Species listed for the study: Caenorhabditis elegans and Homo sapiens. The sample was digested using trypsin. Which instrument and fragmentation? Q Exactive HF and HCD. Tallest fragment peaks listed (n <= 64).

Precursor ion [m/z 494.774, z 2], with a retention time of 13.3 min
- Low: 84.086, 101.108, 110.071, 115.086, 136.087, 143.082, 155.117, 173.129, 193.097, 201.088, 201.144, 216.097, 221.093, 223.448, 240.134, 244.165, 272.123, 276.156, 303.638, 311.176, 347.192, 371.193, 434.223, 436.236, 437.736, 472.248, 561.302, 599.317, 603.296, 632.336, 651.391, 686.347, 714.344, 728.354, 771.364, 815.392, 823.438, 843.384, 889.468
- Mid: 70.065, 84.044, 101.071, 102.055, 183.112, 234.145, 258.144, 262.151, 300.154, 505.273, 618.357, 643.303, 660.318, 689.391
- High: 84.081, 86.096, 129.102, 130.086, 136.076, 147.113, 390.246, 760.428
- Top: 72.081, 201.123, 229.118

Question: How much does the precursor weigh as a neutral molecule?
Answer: M = (m/z − 1.00728) × 2 = 987.533 Da.

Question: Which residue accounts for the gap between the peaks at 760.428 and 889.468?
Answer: Spacing 129.040 -> glutamate (E), residue mass 129.043.

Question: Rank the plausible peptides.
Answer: VEAALDSRK (prob. 0.99)

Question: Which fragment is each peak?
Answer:
y1+	147.11
y3+	390.25
y4+	505.27
y5+	618.36
y6+	689.39
y7+	760.43
y8+	889.47
b2+	229.12
b3+	300.15
b4+	371.19
y1-H2O+	129.10
y1-NH3+	130.09
y8-H2O++	436.24
a2+	201.12
internal AA-CO	115.09
internal AA	143.08
internal EA	201.09
internal EAA	272.12
internal LDSR	472.25
immonium V	72.08
immonium E-H2O	84.04
immonium K-NH3	84.08
immonium L/I	86.10
immonium K	101.11
immonium E	102.06

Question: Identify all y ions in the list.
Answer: y1, y3, y4, y5, y6, y7 and y8.

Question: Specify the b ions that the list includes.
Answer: b2, b3 and b4.

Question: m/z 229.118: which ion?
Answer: The peak at m/z 229.118 is b2+: the first 2 residues (VE), charge 1+.